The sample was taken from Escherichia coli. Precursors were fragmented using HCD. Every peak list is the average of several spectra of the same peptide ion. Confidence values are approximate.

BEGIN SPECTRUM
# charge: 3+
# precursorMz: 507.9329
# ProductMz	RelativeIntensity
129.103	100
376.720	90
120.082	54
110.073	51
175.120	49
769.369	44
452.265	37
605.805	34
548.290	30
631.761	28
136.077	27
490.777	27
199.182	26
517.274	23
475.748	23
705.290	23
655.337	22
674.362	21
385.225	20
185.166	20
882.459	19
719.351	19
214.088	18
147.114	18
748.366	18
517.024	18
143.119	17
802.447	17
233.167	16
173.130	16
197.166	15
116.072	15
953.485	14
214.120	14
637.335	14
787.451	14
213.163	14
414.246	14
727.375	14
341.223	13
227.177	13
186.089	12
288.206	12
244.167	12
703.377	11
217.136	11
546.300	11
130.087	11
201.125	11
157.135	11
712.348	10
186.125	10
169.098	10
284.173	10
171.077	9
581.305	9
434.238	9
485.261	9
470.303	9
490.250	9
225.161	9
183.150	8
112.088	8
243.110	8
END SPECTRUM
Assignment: VNNAGLALGMEPAHK
Conf.: high, 99%
Molecular formula: C65H108N20O20S
Share of listed intensity explained: 27%
Species: Escherichia coli
Order not fixed by the main ion series: V1-N2, N3-L6, P12-A13
Peak annotations: 147.114: y1, 284.173: y2, 452.265: y4, 581.305: y5, 712.348: y6, 769.369: y7, 882.459: y8, 953.485: y9, 214.120: b2, 129.103: y1-18, 130.087: y1-17, 186.125: a2, 110.073: imm H